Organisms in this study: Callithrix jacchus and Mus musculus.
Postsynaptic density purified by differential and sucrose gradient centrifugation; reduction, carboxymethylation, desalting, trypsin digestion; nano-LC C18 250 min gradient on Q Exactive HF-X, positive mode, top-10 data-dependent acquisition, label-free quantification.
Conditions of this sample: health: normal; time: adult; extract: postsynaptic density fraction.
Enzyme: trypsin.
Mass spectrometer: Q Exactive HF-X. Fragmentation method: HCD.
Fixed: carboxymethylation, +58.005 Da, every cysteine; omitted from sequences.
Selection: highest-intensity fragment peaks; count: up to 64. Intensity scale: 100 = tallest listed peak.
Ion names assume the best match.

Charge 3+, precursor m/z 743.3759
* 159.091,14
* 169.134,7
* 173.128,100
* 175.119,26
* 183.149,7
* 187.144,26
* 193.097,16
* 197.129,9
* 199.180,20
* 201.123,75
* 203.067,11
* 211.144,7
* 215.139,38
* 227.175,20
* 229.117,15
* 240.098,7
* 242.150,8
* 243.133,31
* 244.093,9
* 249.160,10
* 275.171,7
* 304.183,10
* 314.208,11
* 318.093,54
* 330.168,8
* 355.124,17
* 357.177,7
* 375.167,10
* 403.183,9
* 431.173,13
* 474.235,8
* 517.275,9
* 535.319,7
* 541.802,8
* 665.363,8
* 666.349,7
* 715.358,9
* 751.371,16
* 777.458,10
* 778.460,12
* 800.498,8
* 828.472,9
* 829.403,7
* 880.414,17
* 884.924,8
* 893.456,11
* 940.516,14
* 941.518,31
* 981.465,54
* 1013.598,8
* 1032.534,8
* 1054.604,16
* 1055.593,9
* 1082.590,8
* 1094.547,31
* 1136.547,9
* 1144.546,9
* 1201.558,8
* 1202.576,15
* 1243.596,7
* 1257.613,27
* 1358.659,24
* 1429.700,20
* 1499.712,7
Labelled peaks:
y(1): 175.119
y(6): 751.371
y(7): 880.414
y(8): 981.465
y(9): 1094.547
y(10): 1257.613
y(11): 1358.659
y(12): 1429.700
y(12)²⁺: 715.358
y(14)²⁺: 829.403
b(2): 201.123
b(3): 314.208
y(15)-NH3²⁺: 884.924
a(2): 173.128
IT-CO internal: 187.144
IT-H2O internal: 197.129
LL-CO internal: 199.180
IT internal: 215.139
LL internal: 227.175
DL internal: 229.117
LE internal: 243.133
QD internal: 244.093
QDL internal: 357.177
Top candidate: SLLEQDLATYITECSSLKR - 99%
Mods: only the fixed ones
Theoretical neutral mass: 2227.1042 Da
Mass error: +0.7 ppm
Bonds covered: 11 of 18
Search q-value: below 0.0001
Precursor neutral mass: 2227.106 Da
Stretches of unproven order: S1-L2, E4-Q5, D6-L7, C14-K18